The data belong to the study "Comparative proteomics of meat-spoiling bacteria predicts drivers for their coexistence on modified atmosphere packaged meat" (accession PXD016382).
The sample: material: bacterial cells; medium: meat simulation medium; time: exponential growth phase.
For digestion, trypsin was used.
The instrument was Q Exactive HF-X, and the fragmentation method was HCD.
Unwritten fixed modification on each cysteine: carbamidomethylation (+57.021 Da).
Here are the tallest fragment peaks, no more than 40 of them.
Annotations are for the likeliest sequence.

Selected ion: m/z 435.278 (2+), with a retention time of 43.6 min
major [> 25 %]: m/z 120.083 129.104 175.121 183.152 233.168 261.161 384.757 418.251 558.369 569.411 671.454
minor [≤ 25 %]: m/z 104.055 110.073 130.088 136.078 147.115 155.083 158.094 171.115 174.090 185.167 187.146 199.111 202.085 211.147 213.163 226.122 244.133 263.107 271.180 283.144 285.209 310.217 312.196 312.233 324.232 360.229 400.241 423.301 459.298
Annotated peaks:
  129.104 y1-H2O
  130.088 y1-NH3
  147.115 y1
  171.115 a2
  199.111 b2
  244.133 y2-NH3
  261.161 y2
  310.217 internal PIV
  312.196 b3
  312.233 internal IVV
  360.229 y3
  384.757 y7(2+)
  459.298 y4
  558.369 y5
  671.454 y6
First choice: TPIVVVNK (confidence 90%)
Theoretical neutral mass: 868.5382 Da
Intensity explained: 43%
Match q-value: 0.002
Neutral mass: 868.541 Da
Cleavage: one end was not made by the enzyme
Residues whose order the peaks leave open: none